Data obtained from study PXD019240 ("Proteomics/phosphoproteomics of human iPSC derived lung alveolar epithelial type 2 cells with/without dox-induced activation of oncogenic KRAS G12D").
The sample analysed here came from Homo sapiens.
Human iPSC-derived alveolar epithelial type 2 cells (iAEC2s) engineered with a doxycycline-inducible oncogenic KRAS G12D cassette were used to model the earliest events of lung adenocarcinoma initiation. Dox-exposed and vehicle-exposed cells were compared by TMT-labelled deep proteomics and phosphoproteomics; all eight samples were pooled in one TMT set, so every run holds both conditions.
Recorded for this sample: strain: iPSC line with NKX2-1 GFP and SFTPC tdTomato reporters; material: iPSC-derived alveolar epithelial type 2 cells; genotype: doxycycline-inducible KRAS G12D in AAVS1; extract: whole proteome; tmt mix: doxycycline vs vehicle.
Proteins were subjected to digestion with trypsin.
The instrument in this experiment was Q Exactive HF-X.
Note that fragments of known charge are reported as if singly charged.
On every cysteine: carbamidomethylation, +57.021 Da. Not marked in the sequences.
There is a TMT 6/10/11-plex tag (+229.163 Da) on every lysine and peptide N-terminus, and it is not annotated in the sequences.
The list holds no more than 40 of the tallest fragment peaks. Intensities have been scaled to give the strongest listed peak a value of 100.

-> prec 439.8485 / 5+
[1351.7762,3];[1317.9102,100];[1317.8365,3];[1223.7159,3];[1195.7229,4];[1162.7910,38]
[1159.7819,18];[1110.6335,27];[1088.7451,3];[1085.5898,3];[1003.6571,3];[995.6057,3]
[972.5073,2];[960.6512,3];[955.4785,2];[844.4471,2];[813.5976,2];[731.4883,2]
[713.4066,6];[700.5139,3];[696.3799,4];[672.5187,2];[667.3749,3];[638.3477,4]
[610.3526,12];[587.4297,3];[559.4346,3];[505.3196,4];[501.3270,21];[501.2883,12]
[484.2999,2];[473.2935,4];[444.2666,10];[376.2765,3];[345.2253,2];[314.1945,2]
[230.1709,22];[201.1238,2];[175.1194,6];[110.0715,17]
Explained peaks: 110.0715 is imm(H), 175.1194 is y1, 230.1709 is intact tag, 314.1945 is y2-NH3, 444.2666 is b2, 473.2935 is a3, 484.2999 is y4-NH3, 501.2883 is b3, 501.3270 is y4, 610.3526 is a4, 638.3477 is b4, 667.3749 is int DGHK, 696.3799 is y6-NH3, 713.4066 is y6, 844.4471 is y7, 955.4785 is y8-NH3, 972.5073 is y8, 995.6057 is b5, 1085.5898 is y9, 1110.6335 is b6, 1195.7229 is a7, 1223.7159 is b7, 1351.7762 is b8
Candidate: VDGHKDIQMPDGIRR (99%)
Mods: only the fixed ones
Formula: C88[13C]8H161N27[15N]2O27S
Error: +0.7 ppm
Intensity explained: 47%
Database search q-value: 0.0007
Source protein: Cytoplasmic dynein 1 heavy chain 1 (DYNC1H1, Q14204)
Organism: Homo sapiens
Observed mass: 2194.206 Da
Residues the ladder does not order: V1-D2, P10-D11, G12-R14